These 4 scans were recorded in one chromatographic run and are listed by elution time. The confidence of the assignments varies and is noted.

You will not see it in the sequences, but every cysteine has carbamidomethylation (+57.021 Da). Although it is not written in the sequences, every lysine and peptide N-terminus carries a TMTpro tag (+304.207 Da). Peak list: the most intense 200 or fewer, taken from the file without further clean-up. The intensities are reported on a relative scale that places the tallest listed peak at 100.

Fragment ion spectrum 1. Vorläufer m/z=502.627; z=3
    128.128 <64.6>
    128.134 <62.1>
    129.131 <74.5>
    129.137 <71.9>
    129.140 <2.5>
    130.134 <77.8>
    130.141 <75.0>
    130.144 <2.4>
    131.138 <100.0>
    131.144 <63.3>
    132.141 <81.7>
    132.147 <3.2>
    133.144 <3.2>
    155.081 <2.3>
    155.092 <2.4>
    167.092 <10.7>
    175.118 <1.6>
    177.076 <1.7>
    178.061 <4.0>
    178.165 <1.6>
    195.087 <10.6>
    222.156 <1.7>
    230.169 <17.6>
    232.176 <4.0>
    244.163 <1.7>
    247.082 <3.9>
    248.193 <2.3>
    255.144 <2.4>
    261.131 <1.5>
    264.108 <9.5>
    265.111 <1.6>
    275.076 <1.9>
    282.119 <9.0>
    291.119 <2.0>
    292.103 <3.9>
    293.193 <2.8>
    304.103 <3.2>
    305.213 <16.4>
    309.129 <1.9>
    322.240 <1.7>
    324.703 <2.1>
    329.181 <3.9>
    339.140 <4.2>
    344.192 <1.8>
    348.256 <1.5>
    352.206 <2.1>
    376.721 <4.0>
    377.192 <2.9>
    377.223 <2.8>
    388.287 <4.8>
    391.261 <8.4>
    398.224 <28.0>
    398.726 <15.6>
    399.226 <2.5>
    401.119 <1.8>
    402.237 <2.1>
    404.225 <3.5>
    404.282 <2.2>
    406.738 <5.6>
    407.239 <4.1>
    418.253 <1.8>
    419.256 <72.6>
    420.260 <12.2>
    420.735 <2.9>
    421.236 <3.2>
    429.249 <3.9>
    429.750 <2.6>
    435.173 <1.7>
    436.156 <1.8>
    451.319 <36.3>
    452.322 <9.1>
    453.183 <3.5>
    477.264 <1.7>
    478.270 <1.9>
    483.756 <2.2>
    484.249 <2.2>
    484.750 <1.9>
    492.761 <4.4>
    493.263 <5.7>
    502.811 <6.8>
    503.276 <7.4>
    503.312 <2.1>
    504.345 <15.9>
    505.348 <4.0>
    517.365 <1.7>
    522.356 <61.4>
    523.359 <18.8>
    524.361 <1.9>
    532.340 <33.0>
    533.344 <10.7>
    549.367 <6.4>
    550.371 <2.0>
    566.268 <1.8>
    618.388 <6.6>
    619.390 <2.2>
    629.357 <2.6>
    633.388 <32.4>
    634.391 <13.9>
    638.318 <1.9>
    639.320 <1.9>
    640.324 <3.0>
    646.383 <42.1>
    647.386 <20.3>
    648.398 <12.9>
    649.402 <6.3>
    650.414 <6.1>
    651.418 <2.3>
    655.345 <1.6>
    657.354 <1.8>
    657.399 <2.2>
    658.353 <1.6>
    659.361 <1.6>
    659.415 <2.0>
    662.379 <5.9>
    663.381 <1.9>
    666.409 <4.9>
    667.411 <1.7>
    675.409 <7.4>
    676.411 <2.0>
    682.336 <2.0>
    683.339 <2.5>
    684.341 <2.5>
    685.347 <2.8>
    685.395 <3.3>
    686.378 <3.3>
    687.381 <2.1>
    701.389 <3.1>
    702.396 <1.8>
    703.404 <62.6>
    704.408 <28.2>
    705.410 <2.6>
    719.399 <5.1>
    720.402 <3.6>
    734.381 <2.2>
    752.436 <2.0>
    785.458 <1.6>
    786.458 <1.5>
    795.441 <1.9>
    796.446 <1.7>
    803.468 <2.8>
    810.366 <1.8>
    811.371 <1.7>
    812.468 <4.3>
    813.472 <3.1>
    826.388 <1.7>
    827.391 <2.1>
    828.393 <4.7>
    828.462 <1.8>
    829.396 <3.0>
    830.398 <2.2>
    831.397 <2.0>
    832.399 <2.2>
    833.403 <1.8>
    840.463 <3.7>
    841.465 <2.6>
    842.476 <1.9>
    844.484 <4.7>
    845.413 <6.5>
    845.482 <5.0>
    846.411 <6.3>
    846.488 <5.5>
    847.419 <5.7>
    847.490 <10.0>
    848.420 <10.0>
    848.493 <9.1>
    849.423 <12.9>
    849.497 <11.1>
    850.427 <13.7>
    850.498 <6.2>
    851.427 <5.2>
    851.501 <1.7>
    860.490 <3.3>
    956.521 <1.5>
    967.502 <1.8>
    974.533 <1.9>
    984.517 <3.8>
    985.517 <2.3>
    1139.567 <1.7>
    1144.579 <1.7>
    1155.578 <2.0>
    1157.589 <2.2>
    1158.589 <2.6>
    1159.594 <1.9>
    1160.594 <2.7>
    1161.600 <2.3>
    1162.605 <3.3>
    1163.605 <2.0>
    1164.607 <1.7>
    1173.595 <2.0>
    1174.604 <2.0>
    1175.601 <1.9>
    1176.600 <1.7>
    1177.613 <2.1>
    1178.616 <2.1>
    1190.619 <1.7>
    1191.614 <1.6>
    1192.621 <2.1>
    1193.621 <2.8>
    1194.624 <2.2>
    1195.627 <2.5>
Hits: no confident match

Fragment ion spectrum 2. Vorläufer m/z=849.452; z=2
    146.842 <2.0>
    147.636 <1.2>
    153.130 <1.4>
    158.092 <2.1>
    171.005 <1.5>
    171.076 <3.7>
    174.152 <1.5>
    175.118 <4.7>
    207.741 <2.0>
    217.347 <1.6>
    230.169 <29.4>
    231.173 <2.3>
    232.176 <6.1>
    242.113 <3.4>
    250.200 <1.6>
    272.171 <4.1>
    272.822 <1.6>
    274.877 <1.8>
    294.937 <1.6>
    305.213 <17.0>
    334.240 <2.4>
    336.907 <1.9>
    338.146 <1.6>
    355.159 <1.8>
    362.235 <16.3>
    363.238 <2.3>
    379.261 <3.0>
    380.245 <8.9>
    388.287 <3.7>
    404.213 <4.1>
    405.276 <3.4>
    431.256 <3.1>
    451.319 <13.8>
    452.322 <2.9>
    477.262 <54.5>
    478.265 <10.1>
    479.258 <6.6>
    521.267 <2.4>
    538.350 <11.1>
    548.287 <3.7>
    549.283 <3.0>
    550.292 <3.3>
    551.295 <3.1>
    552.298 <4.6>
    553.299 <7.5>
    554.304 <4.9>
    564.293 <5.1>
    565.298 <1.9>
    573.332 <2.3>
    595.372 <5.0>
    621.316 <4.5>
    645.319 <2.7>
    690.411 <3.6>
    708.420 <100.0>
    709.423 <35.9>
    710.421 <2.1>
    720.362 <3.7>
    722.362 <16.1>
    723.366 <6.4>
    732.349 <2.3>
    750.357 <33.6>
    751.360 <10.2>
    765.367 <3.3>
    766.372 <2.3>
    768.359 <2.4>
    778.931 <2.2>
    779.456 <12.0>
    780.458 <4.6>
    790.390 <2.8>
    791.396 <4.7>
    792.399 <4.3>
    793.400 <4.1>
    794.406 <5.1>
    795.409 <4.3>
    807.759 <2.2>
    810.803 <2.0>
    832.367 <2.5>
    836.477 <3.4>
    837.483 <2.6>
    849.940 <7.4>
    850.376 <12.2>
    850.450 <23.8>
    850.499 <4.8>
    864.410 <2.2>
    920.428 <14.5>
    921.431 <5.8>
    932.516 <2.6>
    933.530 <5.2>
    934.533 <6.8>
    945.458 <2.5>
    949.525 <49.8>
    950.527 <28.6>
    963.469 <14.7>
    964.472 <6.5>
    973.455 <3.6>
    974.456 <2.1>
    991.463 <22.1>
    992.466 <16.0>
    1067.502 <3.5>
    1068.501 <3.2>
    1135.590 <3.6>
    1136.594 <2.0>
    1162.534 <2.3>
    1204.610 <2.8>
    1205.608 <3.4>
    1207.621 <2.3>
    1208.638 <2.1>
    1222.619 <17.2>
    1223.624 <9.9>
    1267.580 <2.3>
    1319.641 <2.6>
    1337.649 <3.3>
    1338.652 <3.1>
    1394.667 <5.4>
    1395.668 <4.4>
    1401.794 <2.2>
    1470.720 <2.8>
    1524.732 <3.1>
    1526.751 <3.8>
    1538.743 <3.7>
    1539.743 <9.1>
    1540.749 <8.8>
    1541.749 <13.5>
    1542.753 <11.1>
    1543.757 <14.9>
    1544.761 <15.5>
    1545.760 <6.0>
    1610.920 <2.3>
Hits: {"GNSGEP[+15.9949]GAP[+15.9949]GSK": "75%"}
Fragment matches: 451.319 y1+ | 538.350 y2+ | 595.372 y3+ | 708.420 y4+ | 779.456 y5+ | 836.477 y6+ | 949.525 y7+ | 1135.590 y9+ | 1222.619 y10+ | 362.235 b1+ | 690.411 y4-H2O+ | 1204.610 y10-H2O+ | 1319.641 y11-NH3+ | 732.349 b5-NH3+ | 973.455 b8-NH3+ | 334.240 a1+ | 242.113 internal P[+15.9949]GA | 355.159 internal P[+15.9949]GAP[+15.9949] | 305.213 intact tag | 363.238 b1+ 13C | 452.322 y1+ 13C | 709.423 y4+ 13C | 710.421 y4+ 13C2 | 780.458 y5+ 13C | 837.483 y6+ 13C | 950.527 y7+ 13C | 974.456 b8-NH3+ 13C | 1136.594 y9+ 13C | 1205.608 y10-H2O+ 13C | 1223.624 y10+ 13C

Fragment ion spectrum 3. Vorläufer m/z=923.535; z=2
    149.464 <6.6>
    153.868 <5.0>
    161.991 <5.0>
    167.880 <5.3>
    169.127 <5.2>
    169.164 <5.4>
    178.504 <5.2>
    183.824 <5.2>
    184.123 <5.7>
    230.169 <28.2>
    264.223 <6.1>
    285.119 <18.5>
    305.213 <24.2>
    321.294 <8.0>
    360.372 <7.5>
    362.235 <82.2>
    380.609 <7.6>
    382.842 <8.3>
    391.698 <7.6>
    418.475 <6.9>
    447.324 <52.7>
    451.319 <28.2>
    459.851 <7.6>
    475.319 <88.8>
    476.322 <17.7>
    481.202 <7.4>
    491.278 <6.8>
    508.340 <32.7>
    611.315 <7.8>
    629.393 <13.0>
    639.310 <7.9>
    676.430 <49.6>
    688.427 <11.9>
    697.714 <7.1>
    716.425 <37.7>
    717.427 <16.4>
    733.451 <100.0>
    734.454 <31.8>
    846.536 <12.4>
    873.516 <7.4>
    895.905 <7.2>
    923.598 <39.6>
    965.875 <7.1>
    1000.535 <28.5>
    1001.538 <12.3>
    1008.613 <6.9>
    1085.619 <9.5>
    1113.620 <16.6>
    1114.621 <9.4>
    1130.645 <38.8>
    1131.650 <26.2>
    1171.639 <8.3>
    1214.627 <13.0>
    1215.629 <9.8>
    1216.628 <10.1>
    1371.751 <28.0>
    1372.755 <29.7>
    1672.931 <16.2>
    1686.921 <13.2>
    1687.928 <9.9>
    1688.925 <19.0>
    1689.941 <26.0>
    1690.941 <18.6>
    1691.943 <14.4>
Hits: {"GLPGSP[+15.9949]GNIGPAGK": "70%"}
Fragment matches: 451.319 y1+ | 508.340 y2+ | 676.430 y4+ | 733.451 y5+ | 846.536 y6+ | 1130.645 y9+ | 1371.751 y12+ | 362.235 b1+ | 475.319 b2+ | 629.393 b4+ | 716.425 b5+ | 1000.535 b8+ | 1113.620 b9+ | 447.324 a2+ | 688.427 a5+ | 1085.619 a9+ | 285.119 internal P[+15.9949]GN | 305.213 intact tag | 476.322 b2+ 13C | 717.427 b5+ 13C | 734.454 y5+ 13C | 1001.538 b8+ 13C | 1114.621 b9+ 13C | 1131.650 y9+ 13C | 1372.755 y12+ 13C

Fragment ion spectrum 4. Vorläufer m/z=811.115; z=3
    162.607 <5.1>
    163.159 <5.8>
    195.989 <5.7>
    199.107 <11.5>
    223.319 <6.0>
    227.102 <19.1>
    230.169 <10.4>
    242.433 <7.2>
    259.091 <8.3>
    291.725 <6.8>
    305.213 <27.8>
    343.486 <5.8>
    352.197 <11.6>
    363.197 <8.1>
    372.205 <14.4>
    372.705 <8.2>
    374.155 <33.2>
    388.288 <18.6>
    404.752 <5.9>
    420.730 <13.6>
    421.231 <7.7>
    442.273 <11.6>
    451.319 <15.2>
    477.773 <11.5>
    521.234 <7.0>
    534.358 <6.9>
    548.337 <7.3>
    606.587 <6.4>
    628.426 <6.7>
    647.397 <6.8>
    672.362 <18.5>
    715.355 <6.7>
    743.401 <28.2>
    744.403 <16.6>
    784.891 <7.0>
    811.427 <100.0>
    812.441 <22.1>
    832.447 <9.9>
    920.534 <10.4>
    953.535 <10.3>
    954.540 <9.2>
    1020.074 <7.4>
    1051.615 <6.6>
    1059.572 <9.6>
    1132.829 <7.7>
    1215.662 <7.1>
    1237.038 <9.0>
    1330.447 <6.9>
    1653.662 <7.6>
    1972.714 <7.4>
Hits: {"HTEAPLYVVDKPVPEE": "90%"}
Intensity explained: 35% | Specificity: one end was not made by the enzyme | Order taken from the database: T2-E3, Y7-V8, V9-V13, P14-E16
Fragment matches: 374.155 y3+ | 442.273 b1+ | 672.362 b3+ | 743.401 b4+ | 372.205 b4++ | 420.730 b5++ | 953.535 b6+ | 1215.662 b8+ | 259.091 y2-H2O+ | 363.197 b4-H2O++ | 305.213 intact tag | 372.705 b4++ 13C | 421.231 b5++ 13C | 744.403 b4+ 13C | 954.540 b6+ 13C

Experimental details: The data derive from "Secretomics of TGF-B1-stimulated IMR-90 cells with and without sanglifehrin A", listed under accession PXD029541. Sample source (organism): Homo sapiens. Recorded for this sample: strain: IMR-90; material: lung fibroblast culture supernatant (secretome); method: TMT multiplexed, Orbitrap Fusion Lumos; extract: tryptic peptides. Peptides were generated by digestion with trypsin.